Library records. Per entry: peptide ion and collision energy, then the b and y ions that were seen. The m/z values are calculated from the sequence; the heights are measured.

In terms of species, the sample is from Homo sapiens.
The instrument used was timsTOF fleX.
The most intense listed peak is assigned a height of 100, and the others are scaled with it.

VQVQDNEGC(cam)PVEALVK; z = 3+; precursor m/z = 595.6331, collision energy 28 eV
228.134 33 b2
327.203 31 b3
359.265 51 y3
378.237 37 y7++
430.302 35 y4
455.261 27 b4
458.252 21 y8++
559.345 63 y5
570.288 64 b5
658.413 40 y6
684.331 13 b6
729.848 35 y13++
755.466 100 y7
779.383 30 y14++
813.374 69 b7
843.412 37 y15++
870.395 52 b8
915.497 63 y8
972.518 19 y9
1030.426 38 b9

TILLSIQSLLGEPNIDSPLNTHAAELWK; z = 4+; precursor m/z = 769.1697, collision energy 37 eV
328.223 58 b3
333.192 46 y2
441.307 35 b4
528.339 24 b5
640.343 45 y11++
641.423 51 b6
646.356 6 y5
683.859 15 y12++
717.393 38 y6
741.373 93 y13++
769.482 47 b7
797.915 41 y14++
854.452 33 y7
856.514 37 b8
903.463 100 y16++
967.984 39 y17++
969.598 14 b9
996.495 29 y18++
1053.037 41 y19++
1069.542 39 y9
1082.682 14 b10
1139.703 19 b11
1153.095 39 y21++
1366.711 30 y12

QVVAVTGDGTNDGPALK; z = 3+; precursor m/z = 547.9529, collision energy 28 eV
327.203 50 b3
357.693 48 y7++
398.240 45 b4
408.217 59 y8++
428.287 32 y4
485.308 72 y5
497.308 52 b5
598.356 48 b6
600.335 100 y6
622.810 76 y13++
655.377 21 b7
714.378 17 y7
770.404 50 b8
815.426 40 y8
872.447 21 y9
987.474 33 y10
1044.496 57 y11

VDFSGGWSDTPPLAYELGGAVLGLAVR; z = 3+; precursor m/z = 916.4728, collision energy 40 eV
345.224 61 y3
515.330 98 y5
628.414 62 y6
659.380 94 y13++
727.482 75 y7
749.325 81 b7
798.520 97 y8
848.493 99 y17++
855.541 27 y9
912.562 100 y10
951.384 38 b9
1025.647 90 y11
1154.689 55 y12
1430.659 11 b14

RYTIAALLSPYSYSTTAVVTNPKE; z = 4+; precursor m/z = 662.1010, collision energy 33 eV
276.155 78 y2
344.187 81 y6++
373.208 72 y3
588.299 90 y5
605.341 100 b5
668.867 99 b12++
676.378 51 b6
687.367 50 y6
786.436 67 y7
789.462 85 b7
828.909 79 y15++
857.473 32 y8
872.425 85 y16++
958.520 33 y9
1059.568 83 y10
1396.695 86 y13

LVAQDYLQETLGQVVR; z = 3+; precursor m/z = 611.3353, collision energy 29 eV
373.256 37 y3
451.259 52 y8++
501.314 49 y4
515.288 81 y9++
527.282 78 b5
558.336 100 y5
671.420 80 y6
690.346 38 b6
772.468 49 y7
803.430 19 b7
810.423 44 y14++
901.510 33 y8
931.488 25 b8
1029.569 21 y9
1060.531 23 b9
1142.653 6 y10